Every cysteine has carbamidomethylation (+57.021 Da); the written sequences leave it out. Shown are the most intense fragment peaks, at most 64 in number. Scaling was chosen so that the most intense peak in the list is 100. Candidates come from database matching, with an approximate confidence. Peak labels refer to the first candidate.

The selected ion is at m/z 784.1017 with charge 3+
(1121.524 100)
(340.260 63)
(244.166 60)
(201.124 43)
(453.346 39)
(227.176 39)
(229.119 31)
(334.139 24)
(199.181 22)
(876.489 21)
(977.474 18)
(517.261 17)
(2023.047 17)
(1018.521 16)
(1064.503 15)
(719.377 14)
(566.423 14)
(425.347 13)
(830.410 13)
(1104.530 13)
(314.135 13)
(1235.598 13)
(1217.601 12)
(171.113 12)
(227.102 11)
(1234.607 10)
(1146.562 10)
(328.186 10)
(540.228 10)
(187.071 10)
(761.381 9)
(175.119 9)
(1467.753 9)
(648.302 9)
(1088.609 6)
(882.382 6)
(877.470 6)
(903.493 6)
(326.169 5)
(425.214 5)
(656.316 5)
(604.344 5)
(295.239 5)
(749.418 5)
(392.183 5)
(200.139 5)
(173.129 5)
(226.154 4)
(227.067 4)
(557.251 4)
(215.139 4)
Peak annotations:
340.260	b(3)
244.166	y(2)
453.346	b(4)
227.176	b(2)
199.181	a(2)
1018.521	y(9)
719.377	y(6)
566.423	b(5)
425.347	a(4)
314.135	int(PTD)
1146.562	y(10)
540.228	int(PTDPE)
903.493	y(8)
326.169	int(PEV)
604.344	y(5)
226.154	y(2)-H2O
Likeliest peptide: LLLLIPTDPEVQDALDNFVPK
Match confidence: confident, 99%
Calculated mass: 2349.2832 Da
Error: +0.0 ppm
Bond coverage: 10 of 20
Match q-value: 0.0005
From protein: Ubiquitin carboxyl-terminal hydrolase 24 (usp24, F1Q6K1)
Location: 1104-1124
Neutral mass: 2349.283 Da
Order taken from the database: P6-V11, A14-L15, N17-V19, P20-K21

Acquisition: Derived from Danio rerio. Recorded for this sample: material: regenerating mandible tissue. The protease used was trypsin. Mass spectrometer used: Q Exactive HF. Processing: isotope clusters collapsed and converted to charge 1; other peaks left as measured.